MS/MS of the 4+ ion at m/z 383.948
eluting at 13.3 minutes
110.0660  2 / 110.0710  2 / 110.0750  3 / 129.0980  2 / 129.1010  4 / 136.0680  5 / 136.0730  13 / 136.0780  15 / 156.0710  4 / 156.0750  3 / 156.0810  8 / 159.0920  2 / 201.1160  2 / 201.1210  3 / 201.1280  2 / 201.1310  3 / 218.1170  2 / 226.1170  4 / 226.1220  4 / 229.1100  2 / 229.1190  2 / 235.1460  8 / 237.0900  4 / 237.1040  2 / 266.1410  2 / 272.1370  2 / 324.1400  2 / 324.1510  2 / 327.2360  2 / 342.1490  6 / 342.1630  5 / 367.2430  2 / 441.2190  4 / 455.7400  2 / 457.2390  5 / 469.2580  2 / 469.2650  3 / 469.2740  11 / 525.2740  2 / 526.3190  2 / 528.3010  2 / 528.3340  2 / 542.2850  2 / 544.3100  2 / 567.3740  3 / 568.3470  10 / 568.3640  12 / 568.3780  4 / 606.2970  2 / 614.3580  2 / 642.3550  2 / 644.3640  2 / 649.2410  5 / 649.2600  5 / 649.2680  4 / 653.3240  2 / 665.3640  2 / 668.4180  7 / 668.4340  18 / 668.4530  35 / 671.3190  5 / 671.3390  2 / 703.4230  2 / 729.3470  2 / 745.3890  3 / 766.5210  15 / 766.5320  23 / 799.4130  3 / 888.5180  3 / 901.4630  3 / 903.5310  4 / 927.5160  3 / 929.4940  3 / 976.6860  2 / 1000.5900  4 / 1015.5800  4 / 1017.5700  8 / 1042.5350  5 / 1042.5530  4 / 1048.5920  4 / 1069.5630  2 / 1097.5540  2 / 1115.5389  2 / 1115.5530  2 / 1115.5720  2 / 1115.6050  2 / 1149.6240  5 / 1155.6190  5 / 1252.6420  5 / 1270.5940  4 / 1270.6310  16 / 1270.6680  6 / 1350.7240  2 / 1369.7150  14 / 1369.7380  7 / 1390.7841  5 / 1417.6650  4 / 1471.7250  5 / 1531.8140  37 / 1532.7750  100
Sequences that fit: {"YVDLDKKETVWH": "99%"}
Modified residues: none
Chemical formula: C71H105N17O21
Bonds covered: 11 of 11
Protein match: HLA class II histocompatibility antigen, DP alpha 1 chain (HLA-DPA1, P20036)
Protein positions: 64-75
Measured neutral mass: 1531.763 Da
Matched peaks: 110.0710 is imm. H; 136.0780 is imm. Y; 156.0750 is y1; 159.0920 is imm. W; 235.1460 is a2; 324.1510 is y2-H2O; 342.1630 is y2; 441.2190 is y3; 455.7400 is y7-NH3++; 457.2390 is y11+++; 542.2850 is y4; 606.2970 is b5; 653.3240 is y5-H2O; 671.3190 is y5; 799.4130 is y6; 927.5160 is y7; 1042.5350 is y8; 1155.6190 is y9; 1252.6420 is y10-H2O; 1270.6310 is y10; 1369.7150 is y11; 1532.7750 is parent

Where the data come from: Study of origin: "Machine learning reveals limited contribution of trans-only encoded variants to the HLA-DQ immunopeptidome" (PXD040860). Biological source: Homo sapiens. Sample conditions: run type: fraction series; strain: IHW09023; material: HLA-homozygous B lymphoblastoid cells; medium: RPMI with 15% fetal bovine serum and sodium pyruvate; extract: HLA-DQ-bound peptides (SPVL3 antibody affinity eluate); fraction: RP-HPLC fraction 19. Data were acquired on peptides that had not been treated with a protease. Acquired on TripleTOF 5600.